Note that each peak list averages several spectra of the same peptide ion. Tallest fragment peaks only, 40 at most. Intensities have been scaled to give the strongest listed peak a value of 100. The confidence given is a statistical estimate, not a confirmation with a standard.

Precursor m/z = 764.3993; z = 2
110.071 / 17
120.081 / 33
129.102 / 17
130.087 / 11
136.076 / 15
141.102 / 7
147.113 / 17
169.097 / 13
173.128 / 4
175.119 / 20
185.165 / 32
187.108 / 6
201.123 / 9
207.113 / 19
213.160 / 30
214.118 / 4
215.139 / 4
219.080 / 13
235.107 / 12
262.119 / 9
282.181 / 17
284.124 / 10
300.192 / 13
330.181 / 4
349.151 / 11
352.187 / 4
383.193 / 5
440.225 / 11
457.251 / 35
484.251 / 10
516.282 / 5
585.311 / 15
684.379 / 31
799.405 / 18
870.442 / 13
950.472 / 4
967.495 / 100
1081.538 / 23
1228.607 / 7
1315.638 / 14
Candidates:
#1 VLSFNPADVQPNAR, 99%
Modified residues: none
Elemental formula: C67H106N20O21
Theoretical neutral mass: 1526.7841 Da
Intensity explained: 82%
Source protein: Uncharacterized lipoprotein YbaY (ybaY, P77717)
Order not shown by the fragments: V1-L2, P11-A13
Explained peaks: 967.495 y9, 457.251 y4, 120.081 imm(F), 185.165 a2, 684.379 y6, 213.160 b2, 1081.538 y10, 175.119 y1, 207.113 int(SF-CO), 799.405 y7, 282.181 b3-H2O, 585.311 y5, 1315.638 y12, 169.097 int(PA), 300.192 b3, 870.442 y8, 235.107 int(SF), 440.225 y4-NH3, 349.151 int(SFN), 484.251 y9^2+, 284.124 int(PAD), 201.123 int(LS), 262.119 int(FN), 1228.607 y11, 141.102 int(PA-CO), 383.193 int(PADV), 950.472 y9-NH3, 173.128 int(LS-CO)

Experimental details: Source organism: Escherichia coli. The method of fragmentation was HCD.